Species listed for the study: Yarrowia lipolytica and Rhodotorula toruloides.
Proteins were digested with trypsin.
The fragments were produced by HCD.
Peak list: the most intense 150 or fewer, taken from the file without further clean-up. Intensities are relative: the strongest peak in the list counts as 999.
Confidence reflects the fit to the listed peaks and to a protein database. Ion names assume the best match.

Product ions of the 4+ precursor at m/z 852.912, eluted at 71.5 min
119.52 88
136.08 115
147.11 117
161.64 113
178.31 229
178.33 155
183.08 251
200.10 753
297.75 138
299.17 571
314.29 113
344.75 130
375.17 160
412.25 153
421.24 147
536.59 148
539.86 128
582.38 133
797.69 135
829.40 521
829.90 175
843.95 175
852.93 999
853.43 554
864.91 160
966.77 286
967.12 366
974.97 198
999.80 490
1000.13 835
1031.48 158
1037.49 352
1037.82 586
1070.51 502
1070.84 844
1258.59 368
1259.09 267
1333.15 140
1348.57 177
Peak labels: Imm-Y (136.08); y1 (147.11); b2-NH3 (183.08); b2 (200.10); b3 (299.17); y2 (375.17); b4 (412.25); y13++ (829.40); y13++ isotope (829.90); y14++ (864.91); y25+++ (966.77); y16++ (974.97); y26+++ (999.80); y26+++ isotope (1000.13); y27+++ (1037.49); y27+++ isotope (1037.82); y28+++ (1070.51); y28+++ isotope (1070.84); y22++ (1258.59); y22++ isotope (1259.09); y10 (1348.57)
Likeliest peptide: AQVIVMNHPGQIGN[Deamidated]GYAPVLDC[Nethylmaleimide]HTAHIAC[Nethylmaleimide]K [more likely than not, 80%]; or AQVIVMNHPGQ[Deamidated]IGNGYAPVLDC[Nethylmaleimide]HTAHIAC[Nethylmaleimide]K [less likely, 10%]
The peaks do not settle the modification site.
Precursor neutral mass: 3407.619 Da